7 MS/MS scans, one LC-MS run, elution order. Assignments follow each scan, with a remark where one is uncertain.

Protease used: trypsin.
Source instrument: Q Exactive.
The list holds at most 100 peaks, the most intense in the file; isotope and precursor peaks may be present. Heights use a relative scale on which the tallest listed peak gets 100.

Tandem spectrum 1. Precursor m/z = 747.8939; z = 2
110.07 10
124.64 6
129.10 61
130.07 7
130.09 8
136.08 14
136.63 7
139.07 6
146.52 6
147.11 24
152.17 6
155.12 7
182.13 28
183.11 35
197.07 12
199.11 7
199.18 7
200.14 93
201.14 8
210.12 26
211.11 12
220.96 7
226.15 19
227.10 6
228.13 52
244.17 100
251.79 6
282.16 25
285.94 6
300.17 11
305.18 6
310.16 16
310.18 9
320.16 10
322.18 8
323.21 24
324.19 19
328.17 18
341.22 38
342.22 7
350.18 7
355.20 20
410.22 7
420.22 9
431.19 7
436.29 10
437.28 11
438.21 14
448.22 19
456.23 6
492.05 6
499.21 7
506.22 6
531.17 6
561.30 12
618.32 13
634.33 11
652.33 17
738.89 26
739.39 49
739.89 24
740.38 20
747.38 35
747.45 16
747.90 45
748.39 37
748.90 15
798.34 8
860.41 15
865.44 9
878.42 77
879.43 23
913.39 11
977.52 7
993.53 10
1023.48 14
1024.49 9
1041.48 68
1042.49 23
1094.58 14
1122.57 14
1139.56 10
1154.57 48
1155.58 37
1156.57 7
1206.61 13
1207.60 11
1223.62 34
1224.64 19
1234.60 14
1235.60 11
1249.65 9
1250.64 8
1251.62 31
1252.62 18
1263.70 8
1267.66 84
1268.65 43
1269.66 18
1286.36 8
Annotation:
129.10: y1-H2O+
130.09: y1-NH3+
136.08: Y immonium
147.11: y1+
199.11: int. EP-CO
200.14: a2+
201.14: a2+ isotope
210.12: b2-H2O+
211.11: b2-NH3+
226.15: y2-H2O+
227.10: int. EP
228.13: b2+
244.17: y2+
323.21: b3-H2O+
324.19: b3-NH3+
341.22: b3+
342.22: b3+ isotope
355.20: y3-H2O+
436.29: b4-H2O+
437.28: b4-NH3+
506.22: int. PE(+21.98)KE
634.33: y10++
738.89: prec-H2O++
739.39: prec-NH3++
739.89: prec-NH3++ isotope
740.38: prec-NH3++ 2nd isotope
747.90: prec++
748.39: prec++ isotope
748.90: prec++ 2nd isotope
860.41: y7-H2O+
865.44: b7+
878.42: y7+
879.43: y7+ isotope
993.53: b8+
1023.48: y8-H2O+
1024.49: y8-H2O+ isotope
1041.48: y8+
1042.49: y8+ isotope
1094.58: a9+
1122.57: b9+
1154.57: y9+
1155.58: y9+ isotope
1156.57: y9+ 2nd isotope
1223.62: a10+
1234.60: b10-NH3+
1235.60: b10-NH3+ isotope
1249.65: y10-H2O+
1251.62: b10+
1252.62: b10+ isotope
1267.66: y10+
1268.65: y10+ isotope
1269.66: y10+ 2nd isotope
Sequence: QVLLYPEKEEPK + a sodium ion in place of a proton (+21.982 Da) (site open)
Probability correct: 0.90
Other contenders: none in contention

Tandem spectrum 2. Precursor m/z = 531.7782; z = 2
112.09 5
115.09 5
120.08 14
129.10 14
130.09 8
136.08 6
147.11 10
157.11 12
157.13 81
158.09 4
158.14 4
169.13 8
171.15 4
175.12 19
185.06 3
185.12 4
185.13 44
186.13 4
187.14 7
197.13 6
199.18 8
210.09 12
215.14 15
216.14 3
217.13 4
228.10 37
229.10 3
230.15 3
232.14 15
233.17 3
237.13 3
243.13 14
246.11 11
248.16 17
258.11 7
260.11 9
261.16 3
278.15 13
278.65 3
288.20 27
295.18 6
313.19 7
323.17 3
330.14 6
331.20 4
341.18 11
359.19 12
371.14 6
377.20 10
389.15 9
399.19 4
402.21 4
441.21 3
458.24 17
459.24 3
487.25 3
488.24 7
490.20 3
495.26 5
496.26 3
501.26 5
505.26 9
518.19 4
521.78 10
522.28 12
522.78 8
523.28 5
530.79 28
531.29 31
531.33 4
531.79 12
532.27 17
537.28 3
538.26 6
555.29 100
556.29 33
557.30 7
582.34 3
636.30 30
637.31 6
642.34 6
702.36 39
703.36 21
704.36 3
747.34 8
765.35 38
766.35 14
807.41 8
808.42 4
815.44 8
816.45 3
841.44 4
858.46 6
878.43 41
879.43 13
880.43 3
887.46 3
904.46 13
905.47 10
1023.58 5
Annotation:
129.10: y1-H2O+
130.09: y1-NH3+
147.11: y1+
157.13: a2+
158.14: a2+ isotope
185.13: b2+
186.13: b2+ isotope
230.15: y2-H2O+
248.16: y2+
359.19: y3-H2O+
371.14: int. EMQ-H2O
377.20: y3+
389.15: int. EMQ
487.25: y4-H2O+
488.24: y4-NH3+
490.20: int. MQQ(+0.98)T
505.26: y4+
518.19: int. EMQQ(+0.98)
636.30: y5+
637.31: y5+ isotope
747.34: y6-H2O+
765.35: y6+
766.35: y6+ isotope
878.43: y7+
879.43: y7+ isotope
880.43: y7+ 2nd isotope
Sequence: ALLEMQQ(+0.98)TK
Probability correct: 0.98
Other contenders: none in contention
Error: -0.8 ppm | Matched intensity: 34% | Bonds covered: 7 of 8 | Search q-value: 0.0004

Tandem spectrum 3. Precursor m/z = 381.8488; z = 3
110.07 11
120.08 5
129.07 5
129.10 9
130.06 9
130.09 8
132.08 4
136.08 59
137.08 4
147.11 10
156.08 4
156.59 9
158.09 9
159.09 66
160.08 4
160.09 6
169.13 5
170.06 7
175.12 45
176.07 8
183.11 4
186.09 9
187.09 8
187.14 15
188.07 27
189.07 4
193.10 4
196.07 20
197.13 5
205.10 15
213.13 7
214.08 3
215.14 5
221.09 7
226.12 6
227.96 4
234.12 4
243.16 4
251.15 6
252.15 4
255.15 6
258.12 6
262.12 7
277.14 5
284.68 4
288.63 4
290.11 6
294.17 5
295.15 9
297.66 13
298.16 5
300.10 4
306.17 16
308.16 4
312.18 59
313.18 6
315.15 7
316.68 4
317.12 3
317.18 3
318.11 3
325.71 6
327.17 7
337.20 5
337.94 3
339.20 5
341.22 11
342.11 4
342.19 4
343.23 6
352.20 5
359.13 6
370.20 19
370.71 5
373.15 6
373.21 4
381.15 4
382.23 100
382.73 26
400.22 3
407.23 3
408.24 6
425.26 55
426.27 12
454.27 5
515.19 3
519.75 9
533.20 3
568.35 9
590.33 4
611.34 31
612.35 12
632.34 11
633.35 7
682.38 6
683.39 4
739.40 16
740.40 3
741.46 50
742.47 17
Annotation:
110.07: H immonium
129.07: int. GA
136.08: Y immonium
137.08: Y immonium isotope
156.59: y2++
158.09: y1-NH3+
159.09: W immonium
160.09: W immonium isotope
175.12: y1+
193.10: int. YG-CO
213.13: y3++
214.08: a3+
221.09: int. YG
251.15: int. LH
258.12: int. AW
290.11: int. GS(-18.01)Y
294.17: y2-H2O+
295.15: y2-NH3+
297.66: y4-NH3++
298.16: y4-NH3++ isotope
306.17: y4++
312.18: y2+
313.18: y2+ isotope
315.15: int. GAW
370.20: y6++
370.71: y6++ isotope
408.24: y3-NH3+
425.26: y3+
426.27: y3+ isotope
515.19: b6-H2O+
533.20: b6+
611.34: y4+
612.35: y4+ isotope
682.38: y5+
683.39: y5+ isotope
739.40: y6+
740.40: y6+ isotope
Sequence: DGS(-18.01)YGAWLHR
Probability correct: 0.70
Other contenders: D(-18.01)GSYGAWLHR, probability 0.20

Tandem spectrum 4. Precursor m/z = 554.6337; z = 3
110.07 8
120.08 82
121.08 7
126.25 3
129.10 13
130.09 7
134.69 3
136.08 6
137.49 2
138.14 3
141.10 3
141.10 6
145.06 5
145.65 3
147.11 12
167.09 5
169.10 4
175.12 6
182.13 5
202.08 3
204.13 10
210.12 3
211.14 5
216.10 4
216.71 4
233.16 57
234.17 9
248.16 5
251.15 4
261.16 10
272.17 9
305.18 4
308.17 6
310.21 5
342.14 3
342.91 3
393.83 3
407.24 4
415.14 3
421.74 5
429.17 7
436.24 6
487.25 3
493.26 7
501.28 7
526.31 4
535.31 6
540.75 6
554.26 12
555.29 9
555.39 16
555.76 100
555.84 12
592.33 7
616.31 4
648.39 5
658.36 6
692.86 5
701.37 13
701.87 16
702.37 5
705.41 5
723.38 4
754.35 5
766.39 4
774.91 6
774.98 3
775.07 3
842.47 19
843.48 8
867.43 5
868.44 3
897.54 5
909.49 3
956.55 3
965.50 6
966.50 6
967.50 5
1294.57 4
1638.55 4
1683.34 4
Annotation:
110.07: H immonium
120.08: F immonium
121.08: F immonium isotope
129.10: y1-H2O+
130.09: y1-NH3+
145.06: int. SG
147.11: y1+
202.08: int. SN
216.10: int. NT
233.16: a2+
234.17: a2+ isotope
248.16: y2+
261.16: b2+
308.17: int. LH(+57.02)
421.74: y7++
436.24: y4+
535.31: y5+
648.39: y6+
692.86: y13-NH3++
701.37: y13++
701.87: y13++ isotope
702.37: y13++ 2nd isotope
766.39: y14-NH3++
774.91: y14++
842.47: y7+
843.48: y7+ isotope
Sequence: LFSGSNTLH(+57.02)LVSTTK
Probability correct: 0.70
Other contenders: anything else, probability 0.30

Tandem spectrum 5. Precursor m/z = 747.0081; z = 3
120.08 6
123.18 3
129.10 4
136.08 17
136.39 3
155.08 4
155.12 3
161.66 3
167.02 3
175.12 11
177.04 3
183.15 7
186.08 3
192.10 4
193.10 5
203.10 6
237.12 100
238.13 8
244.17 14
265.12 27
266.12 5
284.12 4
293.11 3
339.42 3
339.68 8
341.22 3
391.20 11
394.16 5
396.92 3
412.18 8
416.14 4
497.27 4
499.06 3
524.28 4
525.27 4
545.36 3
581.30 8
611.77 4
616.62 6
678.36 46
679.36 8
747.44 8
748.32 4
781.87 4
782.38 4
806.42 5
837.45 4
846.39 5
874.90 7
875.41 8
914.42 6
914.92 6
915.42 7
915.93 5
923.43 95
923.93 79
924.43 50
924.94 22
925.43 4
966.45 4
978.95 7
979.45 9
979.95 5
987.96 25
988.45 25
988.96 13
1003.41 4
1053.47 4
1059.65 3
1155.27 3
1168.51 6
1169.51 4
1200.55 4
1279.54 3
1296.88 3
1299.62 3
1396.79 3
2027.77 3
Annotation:
120.08: F immonium
136.08: Y immonium
155.08: int. PG
175.12: y1+
237.12: a2+
238.13: a2+ isotope
265.12: b2+
266.12: b2+ isotope
284.12: int. EPG
293.11: int. YE
339.68: y6++
341.22: int. QIV
394.16: b3+
524.28: y4+
581.30: y5+
678.36: y6+
679.36: y6+ isotope
806.42: y7+
846.39: y14++
874.90: y15++
875.41: y15++ isotope
914.42: y16-H2O++
914.92: y16-H2O++ isotope
915.42: y16-H2O++ 2nd isotope
915.93: y16-H2O++ 3rd isotope
923.43: y16++
923.93: y16++ isotope
924.43: y16++ 2nd isotope
924.94: y16++ 3rd isotope
966.45: y8+
978.95: y17-H2O++
979.45: y17-H2O++ isotope
979.95: y17-H2O++ 2nd isotope
987.96: y17++
988.45: y17++ isotope
988.96: y17++ 2nd isotope
1053.47: y9+
1200.55: y10+
1299.62: y11+
Sequence: TYEPGEQIVFSC(+57.02)QPGYVSR with a sodium ion in place of a proton (+21.982 Da) (unlocalised)
Probability correct: 0.90
Other contenders: none in contention

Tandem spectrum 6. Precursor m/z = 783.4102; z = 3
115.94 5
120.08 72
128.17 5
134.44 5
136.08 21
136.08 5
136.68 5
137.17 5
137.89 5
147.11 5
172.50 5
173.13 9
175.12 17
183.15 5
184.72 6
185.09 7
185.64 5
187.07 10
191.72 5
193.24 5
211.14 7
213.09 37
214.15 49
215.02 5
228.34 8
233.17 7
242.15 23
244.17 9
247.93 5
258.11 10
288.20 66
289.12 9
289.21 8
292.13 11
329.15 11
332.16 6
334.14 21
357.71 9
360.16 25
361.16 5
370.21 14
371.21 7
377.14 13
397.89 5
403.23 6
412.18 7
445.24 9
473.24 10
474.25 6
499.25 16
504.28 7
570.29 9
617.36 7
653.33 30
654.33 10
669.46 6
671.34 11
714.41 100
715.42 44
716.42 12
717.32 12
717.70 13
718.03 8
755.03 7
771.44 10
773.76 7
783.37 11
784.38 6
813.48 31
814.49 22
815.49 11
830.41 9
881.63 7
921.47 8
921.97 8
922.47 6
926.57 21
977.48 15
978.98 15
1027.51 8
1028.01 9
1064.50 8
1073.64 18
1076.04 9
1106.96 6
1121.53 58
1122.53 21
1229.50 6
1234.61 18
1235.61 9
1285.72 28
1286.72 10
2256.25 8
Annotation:
120.08: F immonium
136.08: Y immonium
175.12: y1+
183.15: int. PL-CO
185.09: int. PD-CO
211.14: int. PL
213.09: int. PD
214.15: a2+
242.15: b2+
258.11: int. QE
288.20: y2+
289.21: y2+ isotope
292.13: int. YQ
329.15: int. QEA
357.71: y6++
360.16: int. PDF
361.16: int. PDF isotope
370.21: b3+
371.21: b3+ isotope
403.23: y3+
473.24: int. PDFI
474.25: int. PDFI isotope
499.25: b4+
504.28: y4+
570.29: b5+
617.36: y5+
653.33: b6-H2O+
654.33: b6-H2O+ isotope
671.34: b6+
714.41: y6+
715.42: y6+ isotope
716.42: y6+ 2nd isotope
813.48: y7+
814.49: y7+ isotope
815.49: y7+ 2nd isotope
926.57: y8+
1073.64: y9+
1285.72: y11+
1286.72: y11+ isotope
Sequence: (+57.02)-ALQEATYQTPDFIVPLTDLR
Probability correct: 0.75
Other contenders: anything else, probability 0.25

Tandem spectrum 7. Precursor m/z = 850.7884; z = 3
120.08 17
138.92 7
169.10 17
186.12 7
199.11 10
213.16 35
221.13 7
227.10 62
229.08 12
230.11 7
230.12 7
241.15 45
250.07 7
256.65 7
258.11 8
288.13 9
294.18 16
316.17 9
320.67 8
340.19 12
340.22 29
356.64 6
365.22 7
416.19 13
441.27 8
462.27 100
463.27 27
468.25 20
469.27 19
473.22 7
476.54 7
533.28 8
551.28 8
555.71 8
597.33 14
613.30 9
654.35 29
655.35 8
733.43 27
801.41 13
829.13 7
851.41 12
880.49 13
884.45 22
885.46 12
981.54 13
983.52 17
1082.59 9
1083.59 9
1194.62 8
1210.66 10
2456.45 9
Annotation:
120.08: F immonium
169.10: int. PA
199.11: int. PE-CO
213.16: a2+
227.10: int. PE
230.11: int. QT
241.15: b2+
258.11: int. EQ
294.18: y2+
316.17: int. PAF
340.19: int. PEI
340.22: b3+
365.22: y3+
441.27: a4+
462.27: y4+
463.27: y4+ isotope
468.25: int. PEIQ
469.27: b4+
597.33: b5+
654.35: b6+
655.35: b6+ isotope
733.43: y7+
801.41: b7+
880.49: y8+
884.45: b8-H2O+
885.46: b8-H2O+ isotope
981.54: y9+
983.52: b9-H2O+
1082.59: y10+
1083.59: y10+ isotope
Sequence: (+26.02)-TLVEQGFTVPEIQTTFGTIPAFK
Probability correct: 0.90
Other contenders: none in contention
Error: +0.6 ppm | Matched intensity: 78% | Bonds covered: 13 of 22 | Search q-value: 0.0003